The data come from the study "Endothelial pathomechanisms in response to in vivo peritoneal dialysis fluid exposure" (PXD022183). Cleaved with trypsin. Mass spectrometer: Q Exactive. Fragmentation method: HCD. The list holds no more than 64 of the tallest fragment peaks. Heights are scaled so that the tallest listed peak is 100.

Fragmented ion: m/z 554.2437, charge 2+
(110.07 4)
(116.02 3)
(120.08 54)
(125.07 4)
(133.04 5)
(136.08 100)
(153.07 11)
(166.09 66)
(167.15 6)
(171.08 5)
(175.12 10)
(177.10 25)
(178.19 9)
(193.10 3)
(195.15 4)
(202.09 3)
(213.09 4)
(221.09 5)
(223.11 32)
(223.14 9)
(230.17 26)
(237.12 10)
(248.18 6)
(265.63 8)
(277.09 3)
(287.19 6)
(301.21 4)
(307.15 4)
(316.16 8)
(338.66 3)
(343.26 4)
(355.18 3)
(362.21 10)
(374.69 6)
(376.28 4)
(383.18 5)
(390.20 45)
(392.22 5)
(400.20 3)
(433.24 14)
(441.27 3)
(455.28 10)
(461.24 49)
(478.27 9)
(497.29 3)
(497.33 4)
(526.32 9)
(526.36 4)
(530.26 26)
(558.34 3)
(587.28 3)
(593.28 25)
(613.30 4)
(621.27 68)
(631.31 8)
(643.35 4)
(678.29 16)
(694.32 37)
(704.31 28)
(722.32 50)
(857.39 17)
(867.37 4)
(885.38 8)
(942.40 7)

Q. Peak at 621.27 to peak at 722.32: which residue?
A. Observed 101.05, residue mass 101.05, matched to threonine (T).

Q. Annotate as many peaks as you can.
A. Imm-F at 120.08; Imm-C(cam) at 133.04; Imm-Y at 136.08; y1 at 166.09; int(YG-CO) at 193.10; int(YG) at 221.09; y2 at 223.11; cleaved tag at 230.17; a1 at 362.21; b1 at 390.20; a2 at 433.24; b2 at 461.24; a3 at 593.28; b3 at 621.27; a4 at 694.32; b4-H2O at 704.31; b4 at 722.32; a5 at 857.39; b5-H2O at 867.37; b5 at 885.38; b6 at 942.40

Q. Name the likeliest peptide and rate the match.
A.
#1 (+229.16)-C(+57.02)AC(+57.02)TYGF 98%

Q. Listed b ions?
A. b1, b2, b3, b4, b5 and b6.

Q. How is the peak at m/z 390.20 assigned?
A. m/z 390.20 is labelled b1, which refers to the first residue (C), charge 1+.

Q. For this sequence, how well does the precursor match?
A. The calculated m/z comes out at 554.2437, for an error of 0.0 ppm.